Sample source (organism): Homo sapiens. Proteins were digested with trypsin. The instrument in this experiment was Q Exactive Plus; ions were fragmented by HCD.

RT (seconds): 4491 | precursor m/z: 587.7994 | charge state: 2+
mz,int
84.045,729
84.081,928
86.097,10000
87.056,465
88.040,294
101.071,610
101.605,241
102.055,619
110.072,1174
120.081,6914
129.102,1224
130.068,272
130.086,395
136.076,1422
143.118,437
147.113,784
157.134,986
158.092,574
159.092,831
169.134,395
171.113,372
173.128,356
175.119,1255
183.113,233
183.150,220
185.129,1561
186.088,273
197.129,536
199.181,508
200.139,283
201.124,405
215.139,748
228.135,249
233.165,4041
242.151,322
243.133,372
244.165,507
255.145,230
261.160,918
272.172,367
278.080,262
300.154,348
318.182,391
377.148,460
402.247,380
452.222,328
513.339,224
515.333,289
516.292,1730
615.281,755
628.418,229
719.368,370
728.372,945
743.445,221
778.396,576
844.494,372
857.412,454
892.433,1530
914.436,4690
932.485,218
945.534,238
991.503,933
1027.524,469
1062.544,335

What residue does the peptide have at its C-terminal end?
Arginine, R.

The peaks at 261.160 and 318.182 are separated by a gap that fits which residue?
The two peaks differ by 57.022; this matches glycine (G), residue mass 57.021.

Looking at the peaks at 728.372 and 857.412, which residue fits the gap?
Between the peaks lies a gap of 129.040, matching glutamate (E), for which the residue mass is 129.043.

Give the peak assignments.
175.119 y1, 452.222 y3, 615.281 y4, 728.372 y5, 857.412 y6, 914.436 y7, 1027.524 y8, 261.160 b2, 318.182 b3, 158.092 y1-NH3, 233.165 a2, 143.118 int. LG-CO, 171.113 int. LG, 215.139 int. EL-CO, 243.133 int. EL, 300.154 int. LGE, 84.045 immonium E-H2O, 86.097 immonium L/I, 87.056 immonium N, 102.055 immonium E, 120.081 immonium F, 136.076 immonium Y

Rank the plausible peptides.
  FLGELYNYR	confident, 99%